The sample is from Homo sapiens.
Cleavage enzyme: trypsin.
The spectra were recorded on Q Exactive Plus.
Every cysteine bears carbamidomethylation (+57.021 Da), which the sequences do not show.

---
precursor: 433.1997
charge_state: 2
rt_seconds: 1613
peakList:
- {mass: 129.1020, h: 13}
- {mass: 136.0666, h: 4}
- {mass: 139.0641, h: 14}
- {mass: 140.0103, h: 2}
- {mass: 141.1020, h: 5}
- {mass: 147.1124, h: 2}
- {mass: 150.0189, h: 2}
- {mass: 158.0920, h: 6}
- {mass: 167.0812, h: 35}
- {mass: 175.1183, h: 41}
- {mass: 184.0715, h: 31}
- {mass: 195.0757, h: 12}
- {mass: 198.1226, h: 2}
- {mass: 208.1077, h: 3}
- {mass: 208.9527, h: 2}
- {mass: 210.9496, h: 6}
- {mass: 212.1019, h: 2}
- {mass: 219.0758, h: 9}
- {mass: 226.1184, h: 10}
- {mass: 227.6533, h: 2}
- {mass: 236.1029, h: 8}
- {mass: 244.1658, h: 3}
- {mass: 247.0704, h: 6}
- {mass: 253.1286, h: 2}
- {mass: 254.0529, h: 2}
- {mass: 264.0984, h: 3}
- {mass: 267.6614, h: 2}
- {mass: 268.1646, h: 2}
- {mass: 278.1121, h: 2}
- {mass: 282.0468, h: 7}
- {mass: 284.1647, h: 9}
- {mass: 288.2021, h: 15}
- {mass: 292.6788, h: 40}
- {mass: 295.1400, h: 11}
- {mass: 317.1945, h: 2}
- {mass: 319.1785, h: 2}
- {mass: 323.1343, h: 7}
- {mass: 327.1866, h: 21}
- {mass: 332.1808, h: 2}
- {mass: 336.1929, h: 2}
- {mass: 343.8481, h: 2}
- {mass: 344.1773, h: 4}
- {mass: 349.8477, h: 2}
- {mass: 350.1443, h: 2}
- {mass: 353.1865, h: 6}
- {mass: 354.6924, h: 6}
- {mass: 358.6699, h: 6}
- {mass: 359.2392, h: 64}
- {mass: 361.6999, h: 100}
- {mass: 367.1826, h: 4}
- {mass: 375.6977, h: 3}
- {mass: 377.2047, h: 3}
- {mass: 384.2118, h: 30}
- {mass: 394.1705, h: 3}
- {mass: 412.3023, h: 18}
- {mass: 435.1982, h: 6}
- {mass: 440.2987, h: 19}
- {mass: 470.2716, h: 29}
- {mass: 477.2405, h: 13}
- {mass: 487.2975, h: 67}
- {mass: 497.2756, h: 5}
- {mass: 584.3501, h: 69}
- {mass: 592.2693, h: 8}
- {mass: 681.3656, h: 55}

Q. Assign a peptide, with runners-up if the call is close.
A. NS[Phospho]PQALR (confidence 0.99)

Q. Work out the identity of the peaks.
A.
175.12 → y1
288.20 → y2
359.24 → y3
487.30 → y4
584.35 → y5
292.68 → y5²⁺
282.05 → b2
158.09 → y1-NH3
470.27 → y4-NH3
284.16 → y5-NH3²⁺
327.19 → y6-H3PO4²⁺
184.07 → b2-H3PO4
254.05 → a2
384.21 → prec-H3PO4²⁺
198.12 → int PQ-CO
226.12 → int PQ

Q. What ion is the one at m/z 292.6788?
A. The ion y5²⁺ accounts for m/z 292.6788: the last 5 residues (PQALR), charge 2+.

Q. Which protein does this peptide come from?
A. Serine/threonine-protein kinase TAO1 (TAOK1, Q7L7X3), residues 964 to 970.

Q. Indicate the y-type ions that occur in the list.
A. y1, y2, y3, y4 and y5.

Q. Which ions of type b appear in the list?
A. b2.